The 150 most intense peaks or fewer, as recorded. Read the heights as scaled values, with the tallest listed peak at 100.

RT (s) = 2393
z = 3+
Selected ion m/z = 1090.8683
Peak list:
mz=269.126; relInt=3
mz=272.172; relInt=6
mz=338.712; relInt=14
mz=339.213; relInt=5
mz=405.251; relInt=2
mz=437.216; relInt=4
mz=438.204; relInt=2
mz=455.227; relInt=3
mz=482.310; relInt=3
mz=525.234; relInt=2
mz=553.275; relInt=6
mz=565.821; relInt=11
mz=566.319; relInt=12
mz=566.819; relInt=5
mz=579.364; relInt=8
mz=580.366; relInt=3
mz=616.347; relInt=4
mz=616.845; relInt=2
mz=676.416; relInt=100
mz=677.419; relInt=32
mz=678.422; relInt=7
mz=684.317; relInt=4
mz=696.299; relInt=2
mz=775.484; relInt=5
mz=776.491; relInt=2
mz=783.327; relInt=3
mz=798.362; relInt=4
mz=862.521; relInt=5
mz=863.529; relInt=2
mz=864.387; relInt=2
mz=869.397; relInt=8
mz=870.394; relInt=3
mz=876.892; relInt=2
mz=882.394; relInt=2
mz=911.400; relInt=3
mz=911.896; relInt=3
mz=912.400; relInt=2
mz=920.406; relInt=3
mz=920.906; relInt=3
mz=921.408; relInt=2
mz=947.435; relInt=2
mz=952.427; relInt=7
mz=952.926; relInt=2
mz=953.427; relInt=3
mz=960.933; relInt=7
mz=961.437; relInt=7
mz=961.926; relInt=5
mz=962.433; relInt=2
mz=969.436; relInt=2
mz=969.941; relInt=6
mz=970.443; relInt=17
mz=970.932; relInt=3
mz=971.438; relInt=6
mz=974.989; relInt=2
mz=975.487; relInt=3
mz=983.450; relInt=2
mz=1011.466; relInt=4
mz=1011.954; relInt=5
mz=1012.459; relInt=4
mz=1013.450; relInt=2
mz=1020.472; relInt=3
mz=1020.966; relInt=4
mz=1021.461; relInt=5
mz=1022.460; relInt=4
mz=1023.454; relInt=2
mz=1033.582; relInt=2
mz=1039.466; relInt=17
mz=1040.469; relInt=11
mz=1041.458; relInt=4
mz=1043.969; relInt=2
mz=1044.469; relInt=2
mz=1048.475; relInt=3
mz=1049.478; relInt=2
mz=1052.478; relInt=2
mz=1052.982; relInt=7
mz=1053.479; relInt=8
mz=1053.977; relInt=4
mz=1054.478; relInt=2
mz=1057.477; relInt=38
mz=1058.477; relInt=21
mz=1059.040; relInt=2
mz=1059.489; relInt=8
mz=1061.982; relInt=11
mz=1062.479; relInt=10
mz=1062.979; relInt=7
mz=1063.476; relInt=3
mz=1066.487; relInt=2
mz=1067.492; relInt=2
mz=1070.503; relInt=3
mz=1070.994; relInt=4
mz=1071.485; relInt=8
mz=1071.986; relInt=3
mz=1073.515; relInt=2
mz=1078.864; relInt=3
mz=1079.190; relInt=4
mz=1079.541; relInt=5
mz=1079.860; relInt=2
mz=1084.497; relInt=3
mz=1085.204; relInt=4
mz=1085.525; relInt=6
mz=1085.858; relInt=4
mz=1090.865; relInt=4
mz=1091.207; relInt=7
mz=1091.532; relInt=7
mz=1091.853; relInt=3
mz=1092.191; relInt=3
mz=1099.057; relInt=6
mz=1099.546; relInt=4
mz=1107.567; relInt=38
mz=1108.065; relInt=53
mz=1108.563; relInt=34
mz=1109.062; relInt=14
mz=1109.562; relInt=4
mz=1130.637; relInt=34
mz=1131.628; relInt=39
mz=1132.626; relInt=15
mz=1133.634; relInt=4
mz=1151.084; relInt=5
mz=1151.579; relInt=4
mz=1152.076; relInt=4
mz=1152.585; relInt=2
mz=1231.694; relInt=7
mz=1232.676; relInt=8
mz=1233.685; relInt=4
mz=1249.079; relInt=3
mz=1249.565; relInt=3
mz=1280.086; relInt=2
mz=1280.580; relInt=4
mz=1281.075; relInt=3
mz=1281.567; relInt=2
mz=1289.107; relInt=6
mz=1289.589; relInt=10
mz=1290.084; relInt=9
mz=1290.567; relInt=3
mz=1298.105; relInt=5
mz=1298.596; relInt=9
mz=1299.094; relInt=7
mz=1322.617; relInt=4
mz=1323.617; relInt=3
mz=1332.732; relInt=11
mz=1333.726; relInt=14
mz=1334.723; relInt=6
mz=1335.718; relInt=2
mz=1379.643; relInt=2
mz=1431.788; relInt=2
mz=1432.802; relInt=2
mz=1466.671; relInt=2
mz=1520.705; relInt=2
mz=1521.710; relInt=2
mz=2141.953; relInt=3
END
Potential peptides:
* THTNVMNATSPPAGSN(+0.98)GNSVTTPGNSVPPPLPR 85%
* THTNVMNATSPPAGSNGN(+0.98)SVTTPGNSVPPPLPR 10%
Positional isomers that this scan does not fully resolve.
Modified residues: deamidation on N16
Calculated mass: 3269.5735 Da
Error: +2.9 ppm
Cleavages seen: 22 of 32
Protein: WD repeat-containing protein 20 (WDR20, Q8TBZ3)
Marked peaks, taking the likeliest candidate:
y2 272.172
y4 482.310
y5 579.364
y6 676.416
y6^2 338.712
y7 775.484
y8 862.521
y10 1033.582
y11 1130.637
y11^2 565.821
y12 1231.694
y12^2 616.347
y13 1332.732
y14 1431.788
y20^2 974.989
y22^2 1059.040
y23^2 1107.567
y24^2 1151.084
b5 553.275
b6 684.317
b7 798.362
b8 869.397
b9 970.443
b10 1057.477
b13 1322.617
b14 1379.643
b15 1466.671
b18^2 876.892
b19^2 920.406
b20^2 969.941
b21^2 1020.472
b22^2 1070.994
b27^2 1298.105
y23-NH3^2 1099.057
b9-H2O 952.427
b10-H2O 1039.466
b19-H2O^2 911.400
b20-H2O^2 960.933
b21-H2O^2 1011.466
b21-NH3^2 1011.954
b22-H2O^2 1061.982
b27-NH3^2 1289.589
parent-NH3^3 1085.204
parent^3 1090.865
int(PGN) 269.126
int(PPPL) 405.251
int(PGNSV) 455.227
int(PPAGSN(+0.98)) 525.234
y6^2 13C 339.213
y11^2 13C 566.319
y11^2 13C2 566.819
y5 13C 580.366
y12^2 13C 616.845
y6 13C 677.419
y6 13C2 678.422
y7 13C 776.491
y8 13C 863.529
b8 13C 870.394
b19-H2O^2 13C 911.896
b19-H2O^2 13C2 912.400
b19^2 13C 920.906
b19^2 13C2 921.408
b9-H2O 13C 953.427
b20-H2O^2 13C 961.437
b9 13C 971.438
y20^2 13C 975.487
b21-NH3^2 13C 1012.459
b21^2 13C 1020.966
b21^2 13C2 1021.461
b10-H2O 13C 1040.469
b10 13C 1058.477
b10 13C2 1059.489
b22-H2O^2 13C 1062.479
b22-H2O^2 13C2 1062.979
b22-H2O^2 13C3 1063.476
parent^3 13C 1091.207
parent^3 13C2 1091.532
y23^2 13C 1108.065
y23^2 13C2 1108.563
y23^2 13C3 1109.062
y24^2 13C 1151.579
y24^2 13C2 1152.076
y24^2 13C3 1152.585
b27-NH3^2 13C 1290.084
b27^2 13C 1298.596
b27^2 13C2 1299.094
b13 13C 1323.617
y13 13C 1333.726
y13 13C2 1334.723
y13 13C3 1335.718
y14 13C 1432.802

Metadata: This sample is of Homo sapiens origin. Cleavage enzyme: trypsin. MS/MS fragmentation: HCD.